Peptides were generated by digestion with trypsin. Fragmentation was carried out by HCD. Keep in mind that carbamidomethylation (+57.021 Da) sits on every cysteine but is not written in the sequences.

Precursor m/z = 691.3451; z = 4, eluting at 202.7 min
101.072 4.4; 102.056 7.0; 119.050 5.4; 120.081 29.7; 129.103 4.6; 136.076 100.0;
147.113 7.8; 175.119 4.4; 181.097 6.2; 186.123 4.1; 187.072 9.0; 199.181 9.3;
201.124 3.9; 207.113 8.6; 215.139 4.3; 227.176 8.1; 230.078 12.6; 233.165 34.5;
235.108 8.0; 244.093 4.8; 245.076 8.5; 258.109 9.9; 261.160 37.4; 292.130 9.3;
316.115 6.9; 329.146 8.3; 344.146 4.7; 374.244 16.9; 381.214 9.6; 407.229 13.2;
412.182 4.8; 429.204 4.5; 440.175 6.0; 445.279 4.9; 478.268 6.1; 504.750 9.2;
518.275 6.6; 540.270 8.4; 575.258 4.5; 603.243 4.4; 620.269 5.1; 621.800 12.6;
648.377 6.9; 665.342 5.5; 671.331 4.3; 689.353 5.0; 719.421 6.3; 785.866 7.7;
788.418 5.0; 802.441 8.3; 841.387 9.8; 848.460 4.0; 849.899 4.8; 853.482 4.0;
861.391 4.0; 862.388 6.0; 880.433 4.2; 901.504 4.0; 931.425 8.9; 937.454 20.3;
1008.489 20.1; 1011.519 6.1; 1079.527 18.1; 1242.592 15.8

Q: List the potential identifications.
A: LFLLADEVYQDNVYAAGSQFHSFK, 99%

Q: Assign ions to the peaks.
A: 101.072 imm(Q); 102.056 imm(E); 120.081 imm(F); 129.103 y1-H2O; 136.076 imm(Y); 147.113 y1; 187.072 int(AD); 199.181 int(LL-CO); 207.113 int(YA-CO); 227.176 int(LL); 230.078 int(DN); 233.165 a2; 235.108 int(YA); 244.093 int(QD); 245.076 int(DE); 261.160 b2; 292.130 int(YQ); 316.115 int(ADE); 329.146 int(DNV); 344.146 int(DEV); 374.244 b3; 381.214 y3; 445.279 int(FLLA); 504.750 y9++; 518.275 y4; 540.270 y10++; 621.800 y11++; 665.342 y5; 671.331 y12++; 785.866 y14++; 802.441 b7; 841.387 y15-NH3++; 849.899 y15++; 880.433 y7; 901.504 b8; 931.425 y16++; 937.454 y8; 1008.489 y9; 1079.527 y10; 1242.592 y11

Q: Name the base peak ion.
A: That's imm(Y) at m/z 136.076, in other words the immonium ion of tyrosine.

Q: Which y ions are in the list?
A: y1, y3, y4, y5, y7, y8, y9, y10, y11, y12, y14, y15 and y16.